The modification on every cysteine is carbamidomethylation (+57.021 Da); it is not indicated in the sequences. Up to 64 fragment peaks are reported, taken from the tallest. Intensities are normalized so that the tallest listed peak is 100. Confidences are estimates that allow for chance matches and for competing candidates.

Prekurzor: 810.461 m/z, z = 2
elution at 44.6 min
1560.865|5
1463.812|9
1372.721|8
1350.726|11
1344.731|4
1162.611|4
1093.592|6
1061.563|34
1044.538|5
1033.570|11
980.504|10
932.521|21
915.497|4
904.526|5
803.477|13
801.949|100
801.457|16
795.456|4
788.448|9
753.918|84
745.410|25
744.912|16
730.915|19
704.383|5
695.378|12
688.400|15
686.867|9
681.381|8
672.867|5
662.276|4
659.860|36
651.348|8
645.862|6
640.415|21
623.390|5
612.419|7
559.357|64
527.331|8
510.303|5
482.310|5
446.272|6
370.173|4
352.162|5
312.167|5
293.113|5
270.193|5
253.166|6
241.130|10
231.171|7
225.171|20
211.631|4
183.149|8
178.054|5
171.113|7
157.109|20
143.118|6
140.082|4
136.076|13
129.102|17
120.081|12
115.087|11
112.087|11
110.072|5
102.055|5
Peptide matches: {"RISGLIYEETRAVL": "almost certain, 99%"}
Modified residues: none
Bond coverage: 11 of 13
Precursor neutral mass: 1618.907 Da
Termini: one end was not made by the enzyme
Annotation: imm. E 102.06, imm. R-NH3 112.09, imm. Y 136.08, int. GL-CO 143.12, int. GL 171.11, y2 231.17, b2-NH3 253.17, b2 270.19, int. YE 293.11, b5-NH3 510.30, b5 527.33, y5 559.36, a6 612.42, b6-NH3 623.39, b6 640.42, b11-NH3²⁺ 651.35, b11²⁺ 659.86, b12-NH3²⁺ 686.87, y6 688.40, b12²⁺ 695.38, b13²⁺ 744.91, b13²⁺+i 745.41, precursor-H2O²⁺ 801.46, precursor-NH3²⁺ 801.95, b7 803.48, a8 904.53, b8-NH3 915.50, b8 932.52, y8 980.50, a9 1033.57, b9-NH3 1044.54, b9 1061.56, y9 1093.59, b10 1162.61, y12 1350.73, b12-NH3 1372.72, y13 1463.81

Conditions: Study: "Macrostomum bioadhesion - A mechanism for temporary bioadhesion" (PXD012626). The sample under study is from Macrostomum lignano. Sample conditions: strain: DV1; material: tail tissue; extract: deglycosylated. Cleavage enzyme: Lys-N. Note that the data were acquired on Q Exactive with HCD fragmentation.